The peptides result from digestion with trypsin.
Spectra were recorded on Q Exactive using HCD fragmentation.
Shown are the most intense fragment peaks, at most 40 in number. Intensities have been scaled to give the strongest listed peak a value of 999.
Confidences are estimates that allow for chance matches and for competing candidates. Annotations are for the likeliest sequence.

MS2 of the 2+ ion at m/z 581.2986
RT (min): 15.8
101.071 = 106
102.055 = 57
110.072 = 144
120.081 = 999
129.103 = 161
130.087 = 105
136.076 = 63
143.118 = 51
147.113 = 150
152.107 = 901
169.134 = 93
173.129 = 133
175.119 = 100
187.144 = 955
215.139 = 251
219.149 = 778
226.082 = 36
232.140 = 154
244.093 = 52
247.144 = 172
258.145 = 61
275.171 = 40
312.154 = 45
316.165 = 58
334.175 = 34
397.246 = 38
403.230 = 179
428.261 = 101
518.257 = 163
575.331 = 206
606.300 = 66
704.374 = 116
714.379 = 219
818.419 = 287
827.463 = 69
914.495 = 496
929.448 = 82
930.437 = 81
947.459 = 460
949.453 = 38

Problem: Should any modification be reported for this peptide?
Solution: Yes, modified as follows: crotonylation on K7.

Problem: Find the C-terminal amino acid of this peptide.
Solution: The residue is arginine (R).

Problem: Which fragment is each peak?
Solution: 102.055 is Imm-E, 120.081 is Imm-F, 175.119 is y1, 187.144 is a2, 215.139 is b2, 226.082 is int. EN-H2O, 232.140 is y2, 244.093 is int. EN, 428.261 is y3, 575.331 is y4, 704.374 is y5, 818.419 is y6, 929.448 is y7-H2O, 930.437 is y7-NH3, 947.459 is y7

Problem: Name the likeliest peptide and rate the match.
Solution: TLENEFK[Crotonyl]GR
Estimated confidence: highly likely

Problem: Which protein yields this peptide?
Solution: Chaperone protein Skp (skp, P0AEU9), residues 45 to 53.

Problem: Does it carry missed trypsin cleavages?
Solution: Zero.